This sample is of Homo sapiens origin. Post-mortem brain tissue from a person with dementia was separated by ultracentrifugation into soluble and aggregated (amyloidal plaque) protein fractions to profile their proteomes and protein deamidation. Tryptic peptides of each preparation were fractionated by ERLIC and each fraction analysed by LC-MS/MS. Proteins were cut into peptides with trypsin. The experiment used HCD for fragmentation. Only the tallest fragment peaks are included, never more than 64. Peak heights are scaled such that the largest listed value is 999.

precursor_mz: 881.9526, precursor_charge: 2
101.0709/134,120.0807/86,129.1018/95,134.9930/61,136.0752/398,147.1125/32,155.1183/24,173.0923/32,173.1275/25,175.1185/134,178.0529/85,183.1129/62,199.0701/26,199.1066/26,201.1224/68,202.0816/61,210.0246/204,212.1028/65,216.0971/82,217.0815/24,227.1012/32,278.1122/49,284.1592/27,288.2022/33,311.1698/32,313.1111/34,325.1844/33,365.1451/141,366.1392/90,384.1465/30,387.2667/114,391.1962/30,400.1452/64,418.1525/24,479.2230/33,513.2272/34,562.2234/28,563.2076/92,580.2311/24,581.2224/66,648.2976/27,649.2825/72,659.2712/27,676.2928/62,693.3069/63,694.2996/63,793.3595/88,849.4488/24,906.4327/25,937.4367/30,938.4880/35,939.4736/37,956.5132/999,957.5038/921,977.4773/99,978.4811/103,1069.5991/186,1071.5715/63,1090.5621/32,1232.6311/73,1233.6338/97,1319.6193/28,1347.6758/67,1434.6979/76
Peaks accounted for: 175.12 (y1 +R); 288.20 (y2 +L); 387.27 (y3 +V); 956.51 (y8); 1069.60 (y9 +I); 1347.68 (y11 +N(+0.98)Y); 1434.70 (y12 +S); 201.12 (b2 +IS); 694.30 (b6); 938.49 (y8-H2O); 939.47 (y8-NH3); 183.11 (b2-H2O); 311.17 (b3-H2O); 513.23 (b5-H2O); 676.29 (b6-H2O); 173.13 (a2); 199.11 (PT internal); 216.10 (SQ internal); 418.15 (SQSN(+0.98) internal); 101.07 (imm(Q)); 136.08 (imm(Y))
Best candidate: ISQSN(+0.98)YIPTQQDVLR (prob. 0.99)
Elemental formula: C76H123N21O27
Matched intensity: 45%
From protein: Guanine nucleotide-binding protein G(i) subunit alpha-3 (GNAI3, P08754)
Precursor neutral mass: 1761.891 Da
Order not shown by the fragments: I1-S2, N5-Y6, P8-D12